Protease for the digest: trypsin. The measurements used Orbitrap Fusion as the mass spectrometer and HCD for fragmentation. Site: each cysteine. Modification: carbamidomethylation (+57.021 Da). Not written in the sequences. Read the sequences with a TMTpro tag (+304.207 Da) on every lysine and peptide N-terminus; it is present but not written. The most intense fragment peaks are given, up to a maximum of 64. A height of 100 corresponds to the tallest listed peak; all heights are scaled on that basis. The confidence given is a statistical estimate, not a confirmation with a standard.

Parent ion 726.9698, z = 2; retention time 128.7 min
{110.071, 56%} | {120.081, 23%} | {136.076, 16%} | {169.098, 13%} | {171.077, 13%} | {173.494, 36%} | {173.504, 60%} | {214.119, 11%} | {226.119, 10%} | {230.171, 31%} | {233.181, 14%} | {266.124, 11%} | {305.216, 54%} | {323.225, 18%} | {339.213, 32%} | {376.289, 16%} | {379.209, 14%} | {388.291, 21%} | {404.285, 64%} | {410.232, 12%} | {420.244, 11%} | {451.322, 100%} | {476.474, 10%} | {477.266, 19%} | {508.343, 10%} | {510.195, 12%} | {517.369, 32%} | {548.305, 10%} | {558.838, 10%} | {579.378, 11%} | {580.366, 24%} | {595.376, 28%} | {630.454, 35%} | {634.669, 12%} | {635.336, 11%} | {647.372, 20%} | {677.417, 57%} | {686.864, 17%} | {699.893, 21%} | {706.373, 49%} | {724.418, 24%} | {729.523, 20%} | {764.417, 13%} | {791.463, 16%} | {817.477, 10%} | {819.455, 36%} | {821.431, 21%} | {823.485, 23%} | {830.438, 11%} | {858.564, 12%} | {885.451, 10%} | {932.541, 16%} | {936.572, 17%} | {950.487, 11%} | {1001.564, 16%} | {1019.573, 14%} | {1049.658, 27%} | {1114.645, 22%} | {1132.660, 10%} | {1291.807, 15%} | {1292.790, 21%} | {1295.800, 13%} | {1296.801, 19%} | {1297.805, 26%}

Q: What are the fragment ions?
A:
- y1, 451.32
- y3, 595.38
- y4, 724.42
- y5, 823.49
- y6, 936.57
- y7, 1049.66
- b1, 404.29
- b2, 517.37
- b3, 630.45
- b4, 729.52
- b5, 858.56
- a1, 376.29
- tag ion, 305.22

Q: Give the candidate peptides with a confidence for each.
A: VILVEGSK, probability 0.98

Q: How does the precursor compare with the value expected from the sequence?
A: Theoretical m/z = 726.9677, thus error = +2.9 ppm.

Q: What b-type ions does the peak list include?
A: b1, b2, b3, b4 and b5.

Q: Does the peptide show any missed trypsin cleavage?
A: Count: 0.

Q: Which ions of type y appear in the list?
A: y1, y3, y4, y5, y6 and y7.